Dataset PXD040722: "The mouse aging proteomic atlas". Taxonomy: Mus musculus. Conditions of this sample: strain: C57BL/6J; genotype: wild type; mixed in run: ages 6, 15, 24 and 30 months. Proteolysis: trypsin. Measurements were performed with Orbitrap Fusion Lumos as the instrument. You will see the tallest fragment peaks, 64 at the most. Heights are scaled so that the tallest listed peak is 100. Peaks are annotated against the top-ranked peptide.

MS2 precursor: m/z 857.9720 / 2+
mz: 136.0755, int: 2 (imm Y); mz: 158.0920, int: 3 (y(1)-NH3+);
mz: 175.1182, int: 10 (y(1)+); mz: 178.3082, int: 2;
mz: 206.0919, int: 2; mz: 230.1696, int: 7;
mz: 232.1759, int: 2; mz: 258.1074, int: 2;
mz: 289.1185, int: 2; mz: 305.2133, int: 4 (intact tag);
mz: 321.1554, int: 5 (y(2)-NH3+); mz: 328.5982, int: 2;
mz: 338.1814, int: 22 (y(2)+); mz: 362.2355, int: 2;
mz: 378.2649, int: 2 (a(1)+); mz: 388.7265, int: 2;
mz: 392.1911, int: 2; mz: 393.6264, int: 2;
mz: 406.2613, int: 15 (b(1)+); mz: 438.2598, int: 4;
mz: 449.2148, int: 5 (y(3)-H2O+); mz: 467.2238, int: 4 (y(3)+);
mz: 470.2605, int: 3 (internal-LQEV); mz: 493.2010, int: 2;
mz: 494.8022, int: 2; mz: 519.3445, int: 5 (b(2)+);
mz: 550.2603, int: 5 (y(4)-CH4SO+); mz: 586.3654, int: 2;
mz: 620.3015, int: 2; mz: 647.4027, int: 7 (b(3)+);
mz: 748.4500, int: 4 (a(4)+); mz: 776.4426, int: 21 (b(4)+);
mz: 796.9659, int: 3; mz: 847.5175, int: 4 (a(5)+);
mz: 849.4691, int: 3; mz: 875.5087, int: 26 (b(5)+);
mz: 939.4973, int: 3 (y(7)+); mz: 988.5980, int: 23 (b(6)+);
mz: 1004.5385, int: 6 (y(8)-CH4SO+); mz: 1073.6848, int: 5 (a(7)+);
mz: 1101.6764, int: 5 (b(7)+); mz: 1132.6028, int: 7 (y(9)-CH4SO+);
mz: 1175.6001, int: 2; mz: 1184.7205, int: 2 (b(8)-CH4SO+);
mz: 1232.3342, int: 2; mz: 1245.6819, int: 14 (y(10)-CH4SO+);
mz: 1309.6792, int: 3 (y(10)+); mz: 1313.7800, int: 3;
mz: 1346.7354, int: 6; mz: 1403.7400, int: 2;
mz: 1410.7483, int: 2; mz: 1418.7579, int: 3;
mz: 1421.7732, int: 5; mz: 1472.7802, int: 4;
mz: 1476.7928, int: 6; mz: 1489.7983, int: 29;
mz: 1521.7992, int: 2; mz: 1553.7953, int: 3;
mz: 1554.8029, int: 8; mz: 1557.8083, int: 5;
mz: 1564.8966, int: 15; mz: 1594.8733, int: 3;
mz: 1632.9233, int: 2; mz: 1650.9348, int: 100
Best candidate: [TMTpro]-TLQEVLIM[Oxidation]EYR
ID confidence: confident, 99%
Alternative assignments: none close
PTMs: a TMTpro tag on the N-terminus and oxidation on M8
Elemental formula: C70[13C]7H128N16[15N]2O23S
Theoretical neutral mass: 1713.9296 Da
Mass error: -0.1 ppm
Bonds covered: 10 of 10
Protein: 3-hydroxyisobutyryl-CoA hydrolase, mitochondrial (Hibch, Q8QZS1)
Precursor neutral mass: 1713.929 Da
Stretches of unproven order: none